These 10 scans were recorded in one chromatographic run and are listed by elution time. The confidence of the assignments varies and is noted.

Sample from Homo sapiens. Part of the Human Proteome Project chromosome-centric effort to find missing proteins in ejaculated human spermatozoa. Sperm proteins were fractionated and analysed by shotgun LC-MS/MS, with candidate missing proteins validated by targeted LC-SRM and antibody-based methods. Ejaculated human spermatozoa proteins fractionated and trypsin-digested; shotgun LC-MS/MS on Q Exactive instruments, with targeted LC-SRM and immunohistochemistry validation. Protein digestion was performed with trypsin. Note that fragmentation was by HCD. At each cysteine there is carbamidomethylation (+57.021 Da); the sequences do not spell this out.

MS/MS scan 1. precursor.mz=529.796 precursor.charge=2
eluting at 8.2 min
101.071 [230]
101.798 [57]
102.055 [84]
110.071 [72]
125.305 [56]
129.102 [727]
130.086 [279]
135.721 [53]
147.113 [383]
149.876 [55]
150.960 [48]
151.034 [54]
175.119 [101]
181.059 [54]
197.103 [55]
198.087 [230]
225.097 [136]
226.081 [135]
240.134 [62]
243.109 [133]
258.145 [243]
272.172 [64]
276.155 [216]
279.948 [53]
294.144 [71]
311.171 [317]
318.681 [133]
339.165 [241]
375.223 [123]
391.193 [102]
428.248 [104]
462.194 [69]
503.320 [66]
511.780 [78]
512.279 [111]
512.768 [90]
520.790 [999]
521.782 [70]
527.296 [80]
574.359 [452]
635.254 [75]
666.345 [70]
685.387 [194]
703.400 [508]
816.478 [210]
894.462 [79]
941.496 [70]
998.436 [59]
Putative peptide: QNIEAKVEK (99%)
Monoisotopic mass: 1057.5768 Da
Taxon: Homo sapiens
Order not shown by the fragments: Q1-N2
Fragment assignments: 147.11 (y1) | 276.16 (y2) | 375.22 (y3) | 503.32 (y4) | 574.36 (y5) | 703.40 (y6) | 816.48 (y7) | 243.11 (b2) | 129.10 (y1-H2O) | 130.09 (y1-NH3) | 258.15 (y2-H2O) | 685.39 (y6-H2O) | 225.10 (b2-H2O) | 226.08 (b2-NH3) | 339.17 (b3-NH3) | 666.35 (b6-H2O) | 894.46 (b8-H2O) | 101.07 (a1) | 520.79 (p-H2O++) | 428.25 (internal EAKV) | 102.06 (imm. E)

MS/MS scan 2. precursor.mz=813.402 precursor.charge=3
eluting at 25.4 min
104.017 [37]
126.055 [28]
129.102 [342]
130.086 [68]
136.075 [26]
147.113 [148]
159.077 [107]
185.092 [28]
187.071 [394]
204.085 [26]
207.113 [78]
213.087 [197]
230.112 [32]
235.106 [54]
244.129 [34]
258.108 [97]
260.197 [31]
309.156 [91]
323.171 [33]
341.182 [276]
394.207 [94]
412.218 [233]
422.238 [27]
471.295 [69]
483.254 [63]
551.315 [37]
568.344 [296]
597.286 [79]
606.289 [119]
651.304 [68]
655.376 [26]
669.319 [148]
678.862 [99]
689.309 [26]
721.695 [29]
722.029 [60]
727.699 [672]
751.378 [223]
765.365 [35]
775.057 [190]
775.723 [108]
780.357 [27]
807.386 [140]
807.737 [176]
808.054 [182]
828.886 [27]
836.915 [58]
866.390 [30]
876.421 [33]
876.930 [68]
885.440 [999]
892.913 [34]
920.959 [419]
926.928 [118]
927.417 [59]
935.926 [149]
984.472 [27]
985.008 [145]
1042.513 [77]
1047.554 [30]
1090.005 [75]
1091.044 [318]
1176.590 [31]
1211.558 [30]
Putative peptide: N[Deamidated]AAPDKAPGSGDRVSGSSQSPPNLK (99%)
Monoisotopic mass: 2437.1833 Da
Taxon: Homo sapiens
Order not shown by the fragments: G9-D12, R13-Q19, P22-N23
Fragment assignments: 147.11 (y1) | 260.20 (y2) | 471.30 (y4) | 568.34 (y5) | 655.38 (y6) | 678.86 (y13++) | 836.92 (y17++) | 885.44 (y18++) | 920.96 (y19++) | 985.01 (y20++) | 1042.51 (y21++) | 1091.04 (y22++) | 727.70 (y22+++) | 751.38 (y23+++) | 775.06 (y24+++) | 187.07 (b2) | 258.11 (b3) | 669.32 (b7) | 935.93 (b20++) | 1090.01 (b23++) | 129.10 (y1-H2O) | 130.09 (y1-NH3) | 551.32 (y5-NH3) | 876.93 (y18-NH3++) | 651.30 (b7-H2O) | 926.93 (b20-H2O++) | 927.42 (b20-NH3++) | 159.08 (a2) | 230.11 (a3) | 185.09 (internal SP) | 213.09 (internal PD) | 244.13 (internal DK) | 309.16 (internal PPN) | 341.18 (internal PDK) | 412.22 (internal APDK) | 422.24 (internal PPNL)

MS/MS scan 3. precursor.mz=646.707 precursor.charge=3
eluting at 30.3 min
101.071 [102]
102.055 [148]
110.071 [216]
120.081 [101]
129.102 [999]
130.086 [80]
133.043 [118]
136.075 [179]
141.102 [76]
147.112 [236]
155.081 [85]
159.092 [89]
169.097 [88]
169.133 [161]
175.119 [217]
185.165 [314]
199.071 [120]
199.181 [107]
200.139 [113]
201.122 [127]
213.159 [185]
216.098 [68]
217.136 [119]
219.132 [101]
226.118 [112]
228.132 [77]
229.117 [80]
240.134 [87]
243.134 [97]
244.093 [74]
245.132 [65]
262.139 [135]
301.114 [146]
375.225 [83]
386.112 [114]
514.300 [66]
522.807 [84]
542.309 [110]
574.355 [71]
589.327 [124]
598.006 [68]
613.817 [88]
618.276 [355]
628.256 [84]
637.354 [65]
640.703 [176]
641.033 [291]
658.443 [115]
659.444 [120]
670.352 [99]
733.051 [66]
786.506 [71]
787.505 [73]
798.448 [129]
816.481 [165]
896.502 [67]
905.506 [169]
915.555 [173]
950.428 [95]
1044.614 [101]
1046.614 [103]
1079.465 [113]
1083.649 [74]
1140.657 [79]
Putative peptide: KGQEVQKGPAVEIAKLDK (99%)
Monoisotopic mass: 1937.0946 Da
Taxon: Homo sapiens
Order not shown by the fragments: G2-Q6, P9-A10, E12-I13, A14-K15
Fragment assignments: 147.11 (y1) | 262.14 (y2) | 375.23 (y3) | 574.36 (y5) | 816.48 (y7) | 915.56 (y8) | 1083.65 (y10) | 1140.66 (y11) | 905.51 (y17++) | 670.35 (b6) | 798.45 (b7) | 896.50 (b17++) | 129.10 (y1-H2O) | 130.09 (y1-NH3) | 169.10 (b2-NH3) | 640.70 (p-H2O+++) | 641.03 (p-NH3+++) | 226.12 (internal GPA) | 101.07 (imm. Q) | 102.06 (imm. E)

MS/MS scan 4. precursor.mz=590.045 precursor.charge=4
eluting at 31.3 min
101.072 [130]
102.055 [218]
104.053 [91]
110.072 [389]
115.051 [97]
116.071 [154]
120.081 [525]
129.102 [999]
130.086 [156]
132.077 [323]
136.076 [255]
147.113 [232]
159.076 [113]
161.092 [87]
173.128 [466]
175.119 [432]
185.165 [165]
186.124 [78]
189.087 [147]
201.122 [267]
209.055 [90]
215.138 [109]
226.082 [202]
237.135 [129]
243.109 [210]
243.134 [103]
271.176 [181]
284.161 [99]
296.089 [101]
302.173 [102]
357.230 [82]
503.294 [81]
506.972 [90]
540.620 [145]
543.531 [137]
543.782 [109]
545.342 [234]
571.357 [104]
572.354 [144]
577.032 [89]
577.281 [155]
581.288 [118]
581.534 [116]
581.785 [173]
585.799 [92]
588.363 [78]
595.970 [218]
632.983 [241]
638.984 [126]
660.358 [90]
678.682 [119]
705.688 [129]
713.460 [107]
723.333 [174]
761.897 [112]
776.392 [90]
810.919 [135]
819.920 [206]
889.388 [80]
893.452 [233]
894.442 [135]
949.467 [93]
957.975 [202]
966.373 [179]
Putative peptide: NQSLEFSTMKAEMKERDKGK (90%)
Monoisotopic mass: 2356.1515 Da
Taxon: Homo sapiens
Order not shown by the fragments: N1-Q2, S3-L4, S7-M9, K10-G19
Fragment assignments: 147.11 (y1) | 660.36 (y11++) | 819.92 (y14++) | 893.45 (y15++) | 595.97 (y15+++) | 957.98 (y16++) | 638.98 (y16+++) | 705.69 (y18+++) | 243.11 (b2) | 129.10 (y1-H2O) | 130.09 (y1-NH3) | 186.12 (y2-H2O) | 810.92 (y14-H2O++) | 949.47 (y16-NH3++) | 226.08 (b2-NH3) | 101.07 (imm. Q) | 102.06 (imm. E) | 104.05 (imm. M) | 120.08 (imm. F)

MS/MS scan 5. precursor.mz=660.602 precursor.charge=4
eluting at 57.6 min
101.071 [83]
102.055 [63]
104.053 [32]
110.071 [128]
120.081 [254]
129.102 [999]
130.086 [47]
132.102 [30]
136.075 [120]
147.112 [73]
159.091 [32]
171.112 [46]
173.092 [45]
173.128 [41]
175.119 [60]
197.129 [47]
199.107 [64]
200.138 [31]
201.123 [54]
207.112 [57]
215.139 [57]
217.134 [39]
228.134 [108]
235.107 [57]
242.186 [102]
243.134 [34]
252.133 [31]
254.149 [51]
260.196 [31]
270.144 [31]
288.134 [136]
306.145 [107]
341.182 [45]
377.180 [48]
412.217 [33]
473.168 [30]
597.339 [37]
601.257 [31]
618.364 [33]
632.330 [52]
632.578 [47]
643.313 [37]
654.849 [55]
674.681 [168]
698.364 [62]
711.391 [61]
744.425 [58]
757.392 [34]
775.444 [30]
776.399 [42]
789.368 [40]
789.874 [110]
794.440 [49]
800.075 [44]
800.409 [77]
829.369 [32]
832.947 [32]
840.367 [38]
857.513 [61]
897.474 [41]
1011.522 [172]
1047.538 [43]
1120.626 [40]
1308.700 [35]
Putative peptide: LKASFAPMEDKLN[Deamidated]QAHLEVQQLK (90%) / LKASFAPMEDKLNQ[Deamidated]AHLEVQQLK (10%)
Positional isomers that this scan does not fully resolve.
Monoisotopic mass: 2638.3789 Da
Taxon: Homo sapiens
Order not shown by the fragments: S4-F5, P7-M8, Q14-H16, E18-Q21
Fragment assignments (best match): 147.11 (y1) | 260.20 (y2) | 744.43 (y6) | 857.51 (y7) | 597.34 (y10++) | 1308.70 (y11) | 654.85 (y11++) | 711.39 (y12++) | 775.44 (y13++) | 832.95 (y14++) | 897.47 (y15++) | 1011.52 (y17++) | 674.68 (y17+++) | 698.36 (y18+++) | 776.40 (y20+++) | 800.08 (y21+++) | 632.33 (y22++++) | 242.19 (b2) | 618.36 (b6) | 129.10 (y1-H2O) | 130.09 (y1-NH3) | 288.13 (internal ASF-H2O) | 306.15 (internal ASF) | 377.18 (internal ASFA) | 473.17 (internal PMED) | 101.07 (imm. Q) | 102.06 (imm. E) | 104.05 (imm. M) | 110.07 (imm. H) | 120.08 (imm. F) | 632.58 (y22++++ 13C) | 800.41 (y21+++ 13C)

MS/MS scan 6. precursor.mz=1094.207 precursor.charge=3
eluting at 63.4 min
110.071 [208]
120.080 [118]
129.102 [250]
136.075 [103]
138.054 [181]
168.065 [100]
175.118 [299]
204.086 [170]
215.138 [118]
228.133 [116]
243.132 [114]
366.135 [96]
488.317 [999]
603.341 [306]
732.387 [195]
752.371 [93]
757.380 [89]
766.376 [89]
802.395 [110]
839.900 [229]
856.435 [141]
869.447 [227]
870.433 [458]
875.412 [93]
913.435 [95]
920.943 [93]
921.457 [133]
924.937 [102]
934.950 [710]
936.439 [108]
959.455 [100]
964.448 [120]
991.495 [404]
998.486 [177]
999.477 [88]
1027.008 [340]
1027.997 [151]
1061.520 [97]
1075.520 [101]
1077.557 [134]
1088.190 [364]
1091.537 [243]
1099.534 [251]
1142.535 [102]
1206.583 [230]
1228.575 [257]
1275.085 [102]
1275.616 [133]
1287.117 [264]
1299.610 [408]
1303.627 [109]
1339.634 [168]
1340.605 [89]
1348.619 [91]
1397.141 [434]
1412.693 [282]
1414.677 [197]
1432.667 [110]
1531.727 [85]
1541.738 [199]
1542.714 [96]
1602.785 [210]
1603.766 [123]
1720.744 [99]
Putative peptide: FLEERKEELEEVAHELAETEHEN[Deamidated]TVLR (99%)
Monoisotopic mass: 3279.5895 Da
Taxon: Homo sapiens
Order not shown by the fragments: F1-R5, K6-E8, L9-V12, T24-L26
Fragment assignments: 175.12 (y1) | 488.32 (y4) | 603.34 (y5) | 732.39 (y6) | 869.45 (y7) | 998.49 (y8) | 1099.53 (y9) | 1228.58 (y10) | 1299.61 (y11) | 1412.69 (y12) | 1541.74 (y13) | 839.90 (y14++) | 875.41 (y15++) | 1303.63 (y22++) | 1061.52 (b8) | 766.38 (b12++) | 1602.79 (b13) | 870.43 (b14++) | 934.95 (b15++) | 991.50 (b16++) | 1027.01 (b17++) | 1091.54 (b18++) | 1206.58 (b20++) | 1339.63 (b22++) | 1397.14 (b23++) | 1414.68 (b11-H2O) | 757.38 (b12-H2O++) | 1088.19 (p-H2O+++) | 215.14 (internal LE-CO) | 243.13 (internal LE) | 110.07 (imm. H) | 120.08 (imm. F)

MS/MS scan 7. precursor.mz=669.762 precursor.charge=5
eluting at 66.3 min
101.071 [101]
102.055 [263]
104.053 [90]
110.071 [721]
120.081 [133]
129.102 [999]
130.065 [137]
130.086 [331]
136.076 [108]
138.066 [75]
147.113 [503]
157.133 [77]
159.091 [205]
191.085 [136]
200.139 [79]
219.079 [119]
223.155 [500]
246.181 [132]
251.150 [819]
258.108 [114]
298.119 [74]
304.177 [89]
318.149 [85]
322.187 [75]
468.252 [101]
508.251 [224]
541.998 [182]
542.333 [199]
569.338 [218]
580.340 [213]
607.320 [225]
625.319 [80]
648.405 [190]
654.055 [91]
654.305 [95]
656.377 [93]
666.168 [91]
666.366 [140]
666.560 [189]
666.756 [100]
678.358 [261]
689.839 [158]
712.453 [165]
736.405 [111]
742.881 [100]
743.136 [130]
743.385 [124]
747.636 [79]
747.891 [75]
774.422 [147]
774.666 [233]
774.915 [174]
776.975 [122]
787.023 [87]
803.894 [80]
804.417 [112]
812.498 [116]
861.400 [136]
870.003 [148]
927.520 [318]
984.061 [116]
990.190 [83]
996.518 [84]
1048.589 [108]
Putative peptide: HLAGEVAKEWQELDDAEKVQREPLLTLVK (99%)
Monoisotopic mass: 3343.7776 Da
Taxon: Homo sapiens
Order not shown by the fragments: H1-L2, G4-E5, K8-E9, W10-Q11, V19-L27
Fragment assignments: 147.11 (y1) | 246.18 (y2) | 648.41 (y11++) | 712.45 (y12++) | 776.98 (y13++) | 812.50 (y14++) | 542.00 (y14+++) | 870.00 (y15++) | 580.34 (y15+++) | 927.52 (y16++) | 984.06 (y17++) | 656.38 (y17+++) | 1048.59 (y18++) | 251.15 (b2) | 322.19 (b3) | 508.25 (b5) | 607.32 (b6) | 678.36 (b7) | 468.25 (b9++) | 625.32 (b11++) | 689.84 (b12++) | 803.89 (b14++) | 129.10 (y1-H2O) | 130.09 (y1-NH3) | 304.18 (b3-H2O) | 223.16 (a2) | 200.14 (internal AK) | 258.11 (internal QE) | 101.07 (imm. Q) | 102.06 (imm. E) | 110.07 (imm. H) | 159.09 (imm. W) | 542.33 (y14+++ 13C)

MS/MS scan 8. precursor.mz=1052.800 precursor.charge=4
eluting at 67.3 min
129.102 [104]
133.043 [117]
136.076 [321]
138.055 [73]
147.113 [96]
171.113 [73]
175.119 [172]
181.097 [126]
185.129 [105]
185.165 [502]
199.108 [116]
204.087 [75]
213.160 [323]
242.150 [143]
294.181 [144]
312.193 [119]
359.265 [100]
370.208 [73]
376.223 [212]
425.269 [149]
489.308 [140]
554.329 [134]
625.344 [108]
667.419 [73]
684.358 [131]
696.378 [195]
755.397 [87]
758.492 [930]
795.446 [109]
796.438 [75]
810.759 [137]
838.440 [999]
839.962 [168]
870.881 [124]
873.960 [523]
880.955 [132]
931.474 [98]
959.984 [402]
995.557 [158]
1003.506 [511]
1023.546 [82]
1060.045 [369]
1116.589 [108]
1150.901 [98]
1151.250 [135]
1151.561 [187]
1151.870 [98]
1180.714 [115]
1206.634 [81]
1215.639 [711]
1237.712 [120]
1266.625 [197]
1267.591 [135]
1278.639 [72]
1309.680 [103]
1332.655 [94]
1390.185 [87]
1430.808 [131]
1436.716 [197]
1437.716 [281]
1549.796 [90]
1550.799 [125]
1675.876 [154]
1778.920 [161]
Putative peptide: LVYLLRPPVESYCSTPTLLSGDAPPEDNKSLVAAELHR (99%)
Monoisotopic mass: 4207.1623 Da
Taxon: Homo sapiens
Order not shown by the fragments: L1-V2, L5-R6, P7-E10, S11-Y12, S14-T15, P16-T17, P24-D27, N28-K29, S30-L31, A34-E35, L36-H37
Fragment assignments: 175.12 (y1) | 425.27 (y3) | 625.34 (y5) | 696.38 (y6) | 795.45 (y7) | 995.56 (y9) | 1237.71 (y11) | 1675.88 (y15) | 838.44 (y15++) | 873.96 (y16++) | 931.47 (y17++) | 959.98 (y18++) | 1003.51 (y19++) | 1060.05 (y20++) | 1116.59 (y21++) | 1215.64 (y23++) | 810.76 (y23+++) | 1309.68 (y25++) | 1150.90 (y32+++) | 213.16 (b2) | 376.22 (b3) | 489.31 (b4) | 758.49 (b6) | 1180.71 (b10) | 1430.81 (b12) | 1778.92 (b15) | 1206.63 (y23-H2O++) | 880.96 (b15-H2O++) | 185.17 (a2) | 171.11 (internal VA) | 181.10 (internal TP-H2O) | 199.11 (internal TP) | 242.15 (internal VAA) | 294.18 (internal PPV) | 312.19 (internal PTL) | 133.04 (imm. C(cam)) | 136.08 (imm. Y)

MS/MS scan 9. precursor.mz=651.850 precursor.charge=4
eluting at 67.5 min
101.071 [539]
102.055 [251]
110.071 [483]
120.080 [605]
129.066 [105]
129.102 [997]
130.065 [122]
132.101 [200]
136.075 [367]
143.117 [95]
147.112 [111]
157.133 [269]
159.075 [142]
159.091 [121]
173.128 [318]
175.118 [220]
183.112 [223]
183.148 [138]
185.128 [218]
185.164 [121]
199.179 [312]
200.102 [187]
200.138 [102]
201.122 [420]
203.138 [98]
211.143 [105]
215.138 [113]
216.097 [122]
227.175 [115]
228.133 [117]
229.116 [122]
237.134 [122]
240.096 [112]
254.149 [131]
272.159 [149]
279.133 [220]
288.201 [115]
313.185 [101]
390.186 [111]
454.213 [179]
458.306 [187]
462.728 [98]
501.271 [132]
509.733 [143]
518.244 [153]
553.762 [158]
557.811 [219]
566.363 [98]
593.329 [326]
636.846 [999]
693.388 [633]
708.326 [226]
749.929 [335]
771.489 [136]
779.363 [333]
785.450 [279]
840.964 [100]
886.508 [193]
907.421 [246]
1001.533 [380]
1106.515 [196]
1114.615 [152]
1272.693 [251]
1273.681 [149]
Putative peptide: LVHN[Deamidated]NEAQQAIISALDDANKGIIR (50%) / LVHNN[Deamidated]EAQQAIISALDDANKGIIR (50%)
Positional isomers that this scan does not fully resolve.
Taxon: Homo sapiens
Fragment assignments (best match): 175.12 (y1) | 288.20 (y2) | 458.31 (y4) | 886.51 (y8) | 1001.53 (y9) | 501.27 (y9++) | 1114.62 (y10) | 557.81 (y10++) | 593.33 (y11++) | 1272.69 (y12) | 636.85 (y12++) | 693.39 (y13++) | 749.93 (y14++) | 785.45 (y15++) | 708.33 (b6) | 779.36 (b7) | 390.19 (b7++) | 907.42 (b8) | 454.21 (b8++) | 518.24 (b9++) | 1106.52 (b10) | 553.76 (b10++) | 840.96 (y16-NH3++) | 509.73 (b9-NH3++) | 185.16 (a2) | 157.13 (internal AI-CO) | 159.08 (internal SA) | 173.13 (internal IS-CO) | 183.11 (internal IS-H2O) | 185.13 (internal AI) | 199.18 (internal II-CO) | 200.10 (internal AQ) | 201.12 (internal IS) | 227.18 (internal II) | 229.12 (internal LD) | 237.13 (internal VH) | 254.15 (internal ISA-H2O) | 272.16 (internal ISA) | 313.19 (internal QAI) | 101.07 (imm. Q) | 102.06 (imm. E) | 110.07 (imm. H)

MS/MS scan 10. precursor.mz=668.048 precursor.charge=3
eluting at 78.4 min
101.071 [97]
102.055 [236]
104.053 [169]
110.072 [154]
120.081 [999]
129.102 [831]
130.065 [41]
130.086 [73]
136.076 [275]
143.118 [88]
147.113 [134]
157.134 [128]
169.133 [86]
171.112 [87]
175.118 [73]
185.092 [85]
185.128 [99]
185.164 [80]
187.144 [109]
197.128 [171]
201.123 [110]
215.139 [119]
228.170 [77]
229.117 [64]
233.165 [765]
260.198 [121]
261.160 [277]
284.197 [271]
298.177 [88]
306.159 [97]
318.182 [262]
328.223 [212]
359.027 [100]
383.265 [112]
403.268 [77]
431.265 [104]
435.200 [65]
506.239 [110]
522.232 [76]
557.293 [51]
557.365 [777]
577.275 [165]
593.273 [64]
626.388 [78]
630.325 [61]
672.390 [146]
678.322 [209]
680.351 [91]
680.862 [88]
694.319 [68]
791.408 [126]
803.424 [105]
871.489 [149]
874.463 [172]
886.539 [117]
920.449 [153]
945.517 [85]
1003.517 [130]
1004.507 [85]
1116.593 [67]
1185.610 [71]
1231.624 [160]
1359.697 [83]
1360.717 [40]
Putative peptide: LFGLLVKDIEAMDPSILK (99%)
Monoisotopic mass: 2001.1220 Da
Taxon: Homo sapiens
Order not shown by the fragments: L1-F2, L5-V6, P14-S15
Fragment assignments: 147.11 (y1) | 260.20 (y2) | 187.14 (y3++) | 557.37 (y5) | 672.39 (y6) | 803.42 (y7) | 874.46 (y8) | 1003.52 (y9) | 1116.59 (y10) | 1231.62 (y11) | 1359.70 (y12) | 680.35 (y12++) | 871.49 (y16++) | 261.16 (b2) | 318.18 (b3) | 431.27 (b4) | 886.54 (b8) | 129.10 (y1-H2O) | 130.09 (y1-NH3) | 233.17 (a2) | 403.27 (a4) | 143.12 (internal GL-CO) | 171.11 (internal GL) | 185.09 (internal PS) | 201.12 (internal SI) | 228.17 (internal VK) | 229.12 (internal DI) | 284.20 (internal GLL) | 298.18 (internal PSI) | 383.27 (internal GLLV) | 102.06 (imm. E) | 104.05 (imm. M) | 120.08 (imm. F)